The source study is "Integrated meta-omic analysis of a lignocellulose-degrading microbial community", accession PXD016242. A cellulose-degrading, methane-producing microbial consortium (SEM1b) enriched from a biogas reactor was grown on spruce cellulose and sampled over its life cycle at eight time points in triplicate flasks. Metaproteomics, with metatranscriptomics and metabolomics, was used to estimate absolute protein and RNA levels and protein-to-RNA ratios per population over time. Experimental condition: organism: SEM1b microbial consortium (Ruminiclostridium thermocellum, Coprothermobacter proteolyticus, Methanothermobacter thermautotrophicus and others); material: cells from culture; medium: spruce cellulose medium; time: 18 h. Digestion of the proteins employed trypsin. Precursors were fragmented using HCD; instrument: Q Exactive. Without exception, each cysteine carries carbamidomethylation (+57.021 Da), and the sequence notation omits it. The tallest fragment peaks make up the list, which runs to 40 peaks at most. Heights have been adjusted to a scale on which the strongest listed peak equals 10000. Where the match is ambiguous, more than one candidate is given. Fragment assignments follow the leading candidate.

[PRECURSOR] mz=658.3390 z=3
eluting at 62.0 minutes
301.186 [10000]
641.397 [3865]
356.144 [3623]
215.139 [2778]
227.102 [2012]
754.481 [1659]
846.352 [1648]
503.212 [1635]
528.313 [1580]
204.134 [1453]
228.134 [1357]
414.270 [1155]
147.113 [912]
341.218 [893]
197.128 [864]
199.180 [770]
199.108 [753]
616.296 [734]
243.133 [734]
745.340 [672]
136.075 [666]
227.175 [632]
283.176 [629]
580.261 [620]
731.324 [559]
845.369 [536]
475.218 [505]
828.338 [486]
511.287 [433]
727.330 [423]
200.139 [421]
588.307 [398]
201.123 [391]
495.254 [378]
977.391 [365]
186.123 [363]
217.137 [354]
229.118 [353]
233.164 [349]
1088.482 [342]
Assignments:
147.113 → y1
186.123 → y2-H2O
199.108 → int. PE-CO
199.180 → int. IL-CO
200.139 → int. LN-CO
201.123 → int. LN(deam)-CO
204.134 → y2
215.139 → a2
227.102 → int. PE
227.175 → int. IL
228.134 → int. LN
229.118 → int. LN(deam)
243.133 → b2
283.176 → y3-H2O
301.186 → y3
341.218 → int. ILN
356.144 → int. PEE
414.270 → y4
503.212 → int. PEEF
511.287 → y5-NH3
528.313 → y5
580.261 → b5-H2O
616.296 → int. PEEFL
641.397 → y6
727.330 → b6-H2O
731.324 → int. PEEFLN(deam)
745.340 → b6
754.481 → y7
1088.482 → b9
Matches:
#1 ELPEEFLN(deam)DMILNLPGK	low, 60%
#2 ELPEEFLNDMILNLPGK as its M+1 isotope	very low, 35%
A deamidated peptide is hard to tell from a heavier isotope of the unmodified one.
Neutral mass: 1971.995 Da